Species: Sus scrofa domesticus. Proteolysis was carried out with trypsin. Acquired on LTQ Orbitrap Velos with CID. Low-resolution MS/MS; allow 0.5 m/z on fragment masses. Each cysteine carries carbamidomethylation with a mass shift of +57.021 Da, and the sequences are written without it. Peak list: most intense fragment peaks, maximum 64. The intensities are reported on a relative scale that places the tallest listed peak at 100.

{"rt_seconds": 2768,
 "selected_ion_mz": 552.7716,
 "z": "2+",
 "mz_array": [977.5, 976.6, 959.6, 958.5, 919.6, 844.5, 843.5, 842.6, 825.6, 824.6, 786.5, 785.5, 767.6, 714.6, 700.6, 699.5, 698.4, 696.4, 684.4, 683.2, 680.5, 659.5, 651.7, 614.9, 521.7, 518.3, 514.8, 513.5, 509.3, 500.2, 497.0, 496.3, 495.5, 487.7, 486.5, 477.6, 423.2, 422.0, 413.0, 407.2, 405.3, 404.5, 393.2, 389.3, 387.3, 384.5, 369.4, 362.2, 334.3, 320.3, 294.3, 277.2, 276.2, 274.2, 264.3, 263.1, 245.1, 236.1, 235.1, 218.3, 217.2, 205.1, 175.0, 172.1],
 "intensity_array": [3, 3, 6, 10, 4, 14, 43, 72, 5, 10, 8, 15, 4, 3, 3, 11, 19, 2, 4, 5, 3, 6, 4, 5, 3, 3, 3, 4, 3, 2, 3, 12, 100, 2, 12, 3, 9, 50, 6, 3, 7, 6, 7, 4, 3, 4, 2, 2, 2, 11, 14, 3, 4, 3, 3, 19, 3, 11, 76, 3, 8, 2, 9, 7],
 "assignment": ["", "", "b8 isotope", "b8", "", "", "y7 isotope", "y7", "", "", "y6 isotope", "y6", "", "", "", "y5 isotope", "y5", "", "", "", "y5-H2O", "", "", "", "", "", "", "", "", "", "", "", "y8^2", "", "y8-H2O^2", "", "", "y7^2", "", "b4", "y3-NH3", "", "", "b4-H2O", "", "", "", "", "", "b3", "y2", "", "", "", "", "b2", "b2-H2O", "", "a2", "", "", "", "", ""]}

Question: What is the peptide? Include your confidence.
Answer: DFGSFEKFK - 99%

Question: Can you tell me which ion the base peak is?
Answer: For m/z 495.5, the assignment is y8^2: the last 8 residues (FGSFEKFK), charge 2+.

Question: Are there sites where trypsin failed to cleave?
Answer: 1: after K7.